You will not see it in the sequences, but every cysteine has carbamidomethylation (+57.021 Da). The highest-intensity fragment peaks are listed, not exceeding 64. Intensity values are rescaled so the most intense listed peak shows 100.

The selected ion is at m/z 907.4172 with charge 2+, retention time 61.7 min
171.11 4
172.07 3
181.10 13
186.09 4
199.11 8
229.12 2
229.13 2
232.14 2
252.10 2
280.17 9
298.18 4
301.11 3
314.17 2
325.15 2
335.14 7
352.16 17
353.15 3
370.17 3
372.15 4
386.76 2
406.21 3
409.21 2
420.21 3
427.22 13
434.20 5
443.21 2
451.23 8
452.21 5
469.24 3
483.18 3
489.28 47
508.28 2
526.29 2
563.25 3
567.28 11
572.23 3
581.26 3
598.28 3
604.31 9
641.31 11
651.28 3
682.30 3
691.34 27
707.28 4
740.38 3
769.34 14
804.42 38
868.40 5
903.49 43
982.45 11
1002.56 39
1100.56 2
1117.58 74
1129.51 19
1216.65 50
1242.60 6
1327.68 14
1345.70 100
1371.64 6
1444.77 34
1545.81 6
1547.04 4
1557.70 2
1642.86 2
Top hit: AGGADAELFNVSDFSADK (high, 90%)
PTMs: none; Chemical formula: C78H116N20O30; Calculated monoisotopic mass: 1812.8166 Da; From protein: Flavodoxin (fldA, A0A0B7GTZ1); Measured neutral mass: 1812.820 Da
Ions assigned:
171.11 4 n/a
172.07 3 n/a
181.10 13 n/a
186.09 4 b3
199.11 8 n/a
229.12 2 n/a
229.13 2 n/a
232.14 2 n/a
252.10 2 n/a
280.17 9 n/a
298.18 4 n/a
301.11 3 n/a
314.17 2 n/a
325.15 2 n/a
335.14 7 n/a
352.16 17 n/a
353.15 3 n/a
370.17 3 n/a
372.15 4 b5
386.76 2 n/a
406.21 3 n/a
409.21 2 n/a
420.21 3 y4
427.22 13 n/a
434.20 5 n/a
443.21 2 n/a
451.23 8 n/a
452.21 5 n/a
469.24 3 n/a
483.18 3 n/a
489.28 47 n/a
508.28 2 n/a
526.29 2 n/a
563.25 3 n/a
567.28 11 y5
572.23 3 b7
581.26 3 n/a
598.28 3 n/a
604.31 9 n/a
641.31 11 n/a
651.28 3 n/a
682.30 3 y6
691.34 27 n/a
707.28 4 n/a
740.38 3 n/a
769.34 14 y7
804.42 38 n/a
868.40 5 y8
903.49 43 n/a
982.45 11 y9
1002.56 39 n/a
1100.56 2 n/a
1117.58 74 n/a
1129.51 19 y10
1216.65 50 n/a
1242.60 6 y11
1327.68 14 n/a
1345.70 100 n/a
1371.64 6 y12
1444.77 34 n/a
1545.81 6 n/a
1547.04 4 n/a
1557.70 2 y14
1642.86 2 n/a
Probably mixed in: GNPTVEVDVVLSDGSLGR, charge 2, m/z 907.47; its peaks: 172.07 is b2, 232.14 is y2, 370.17 is b4, 469.24 is b5, 489.28 is y5, 598.28 is b6, 604.31 is y6, 691.34 is y7, 804.42 is y8, 903.49 is y9, 1002.56 is y10, 1117.58 is y11, 1216.65 is y12, 1345.70 is y13, 1444.77 is y14, 1545.81 is y15, 1642.86 is y16

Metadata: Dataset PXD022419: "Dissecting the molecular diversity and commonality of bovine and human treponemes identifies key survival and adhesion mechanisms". Conditions of this sample: organism: Treponema phagedenis; material: cell pellet. The digestion used trypsin. Acquired on Q Exactive.